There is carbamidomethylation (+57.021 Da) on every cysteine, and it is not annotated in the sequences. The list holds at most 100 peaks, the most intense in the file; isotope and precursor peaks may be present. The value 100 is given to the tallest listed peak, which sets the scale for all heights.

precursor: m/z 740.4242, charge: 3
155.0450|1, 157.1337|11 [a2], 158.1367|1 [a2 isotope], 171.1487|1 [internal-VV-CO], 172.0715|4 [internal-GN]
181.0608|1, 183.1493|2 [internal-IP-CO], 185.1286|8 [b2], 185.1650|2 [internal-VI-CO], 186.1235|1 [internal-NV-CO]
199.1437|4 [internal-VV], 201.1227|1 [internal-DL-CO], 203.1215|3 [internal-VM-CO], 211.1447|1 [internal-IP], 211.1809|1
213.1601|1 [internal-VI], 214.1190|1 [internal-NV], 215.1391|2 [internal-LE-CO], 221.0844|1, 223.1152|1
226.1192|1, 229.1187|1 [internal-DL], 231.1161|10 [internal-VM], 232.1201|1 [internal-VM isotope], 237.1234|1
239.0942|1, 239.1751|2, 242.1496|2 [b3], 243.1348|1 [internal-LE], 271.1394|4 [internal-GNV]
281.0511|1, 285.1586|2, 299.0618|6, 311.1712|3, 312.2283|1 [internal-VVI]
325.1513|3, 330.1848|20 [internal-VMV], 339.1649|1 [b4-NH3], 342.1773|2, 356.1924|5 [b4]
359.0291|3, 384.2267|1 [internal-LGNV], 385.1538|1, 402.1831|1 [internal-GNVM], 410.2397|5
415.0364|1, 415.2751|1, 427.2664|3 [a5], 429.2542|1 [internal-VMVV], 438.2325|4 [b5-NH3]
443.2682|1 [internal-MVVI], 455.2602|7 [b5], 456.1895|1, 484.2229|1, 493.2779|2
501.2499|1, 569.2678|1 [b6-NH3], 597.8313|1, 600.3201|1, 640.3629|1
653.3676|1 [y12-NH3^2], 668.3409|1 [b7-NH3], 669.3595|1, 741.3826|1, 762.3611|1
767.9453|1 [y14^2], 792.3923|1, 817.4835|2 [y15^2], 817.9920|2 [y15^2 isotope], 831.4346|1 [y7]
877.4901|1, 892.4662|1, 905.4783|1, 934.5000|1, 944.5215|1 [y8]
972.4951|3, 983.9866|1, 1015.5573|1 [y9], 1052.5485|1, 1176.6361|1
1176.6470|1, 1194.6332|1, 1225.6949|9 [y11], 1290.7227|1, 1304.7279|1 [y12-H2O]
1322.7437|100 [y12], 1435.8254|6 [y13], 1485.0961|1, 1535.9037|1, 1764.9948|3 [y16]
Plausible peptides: {"ALGNVMVVIPPLAIGRNDLEK": 0.99}
PTMs: none
Elemental formula: C99H171N27O28S
Theoretical neutral mass: 2218.2508 Da
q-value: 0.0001
Source protein: Adenosylmethionine-8-amino-7-oxononanoate aminotransferase (bioA, A0A060HGF1)
Protein positions: 421-441
Protein's organism: Nitrososphaera viennensis
Neutral mass: 2218.251 Da

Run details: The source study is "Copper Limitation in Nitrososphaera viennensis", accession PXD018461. organism=Nitrososphaera viennensis EN76. Sample details: strain: EN76; material: cells; treatment: copper limitation (TETA chelator); time: 13 days; extract: TRIzol protein extract. Digested with trypsin. Instrument = Q Exactive Plus. Peaks come from MaxQuant's processed lists, in which most multiply charged fragments are given as 1+.